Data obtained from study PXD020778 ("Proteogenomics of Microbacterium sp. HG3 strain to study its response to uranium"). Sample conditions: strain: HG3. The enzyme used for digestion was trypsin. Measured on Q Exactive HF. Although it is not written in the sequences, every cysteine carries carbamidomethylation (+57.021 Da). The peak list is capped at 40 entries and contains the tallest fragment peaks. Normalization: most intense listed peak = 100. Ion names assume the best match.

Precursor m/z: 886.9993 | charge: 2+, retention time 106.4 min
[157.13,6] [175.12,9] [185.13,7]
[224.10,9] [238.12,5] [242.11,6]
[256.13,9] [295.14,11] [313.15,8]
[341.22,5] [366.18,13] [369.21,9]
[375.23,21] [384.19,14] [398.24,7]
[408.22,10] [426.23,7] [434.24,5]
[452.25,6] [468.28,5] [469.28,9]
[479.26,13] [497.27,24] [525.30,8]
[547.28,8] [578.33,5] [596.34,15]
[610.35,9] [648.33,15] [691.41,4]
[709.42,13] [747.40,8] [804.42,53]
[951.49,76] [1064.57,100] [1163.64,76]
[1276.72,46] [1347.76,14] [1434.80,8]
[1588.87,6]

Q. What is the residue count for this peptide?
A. Peptide length = 18 residues.

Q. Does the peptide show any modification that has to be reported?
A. Nope.

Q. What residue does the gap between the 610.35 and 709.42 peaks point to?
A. The distance between the peaks is 99.07, which fits the residue mass of valine (V), 99.07.

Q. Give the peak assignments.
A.
175.12,y1 +R
375.23,y3 +LS
547.28,y5 +GD
648.33,y6 +T
747.40,y7 +V
804.42,y8 +G
951.49,y9 +F
1064.57,y10 +I
1163.64,y11 +V
1276.72,y12 +L
1347.76,y13 +A
1434.80,y14 +S
1588.87,y16 +GP
185.13,b2 +IA
426.23,b5 +GPS
497.27,b6 +A
610.35,b7 +L
709.42,b8 +V
408.22,b5-H2O
479.26,b6-H2O
691.41,b8-H2O
157.13,a2
398.24,a5
469.28,a6
224.10,internal-GPS-H2O
238.12,internal-PSA-H2O
242.11,internal-GPS
256.13,internal-PSA
313.15,internal-AGPS
369.21,internal-PSAL
468.28,internal-PSALV

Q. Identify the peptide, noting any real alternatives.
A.
#1 IAGPSALVIFGVTGDLSR, 0.99

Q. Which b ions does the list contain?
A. b2, b5, b6, b7 and b8.

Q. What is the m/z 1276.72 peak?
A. The signal at m/z 1276.72 is annotated y12: the last 12 residues (LVIFGVTGDLSR), charge 1+.

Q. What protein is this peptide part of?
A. Glucose-6-phosphate 1-dehydrogenase (zwf, A0A147EZU8, Microbacterium testaceum), residues 23 to 40 (not unique: other genes encoding it, 2).